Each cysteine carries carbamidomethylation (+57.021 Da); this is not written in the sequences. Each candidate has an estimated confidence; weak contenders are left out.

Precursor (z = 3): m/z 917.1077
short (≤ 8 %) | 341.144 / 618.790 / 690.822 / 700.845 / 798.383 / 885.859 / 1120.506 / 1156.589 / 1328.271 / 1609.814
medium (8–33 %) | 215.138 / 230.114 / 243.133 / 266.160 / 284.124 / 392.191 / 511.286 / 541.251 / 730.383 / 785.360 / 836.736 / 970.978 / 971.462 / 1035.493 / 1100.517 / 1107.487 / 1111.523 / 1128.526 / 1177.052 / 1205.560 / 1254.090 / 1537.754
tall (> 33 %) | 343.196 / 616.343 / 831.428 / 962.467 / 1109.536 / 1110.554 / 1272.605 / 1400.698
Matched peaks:
* 616.343 = y6
* 730.383 = y7
* 831.428 = y8
* 962.467 = y9
* 1109.536 = y10
* 1272.605 = y11
* 1400.698 = y12
* 700.845 = y12++
* 1537.754 = y13
* 970.978 = y17++
* 1035.493 = y18++
* 1128.526 = y20++
* 1177.052 = y21++
* 1205.560 = y22++
* 1254.090 = y23++
* 243.133 = b2
* 1107.487 = b20-NH3++
* 215.138 = a2
* 266.160 = int HK
* 284.124 = int EPG
* 341.144 = int GPGE
Candidate: IEPGPGEEAFNAHKYFMTNPSLSGR
Assignment confidence: 0.99
Modified residues: none
Molecular formula: C122H181N33O38S
Calculated monoisotopic mass: 2748.2966 Da
Error: +1.7 ppm
Matched intensity: 69%
Bond coverage: 14 of 24
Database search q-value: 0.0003
Neutral mass: 2748.301 Da

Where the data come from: The sample under study is from Hyphomicrobium sp. MC8b. The sample: strain: MC8b; material: cells; medium: mineral minimal medium; time: exponential phase; genome: PRJEB40967. Digestion of the proteins employed trypsin. Acquired on Q Exactive HF.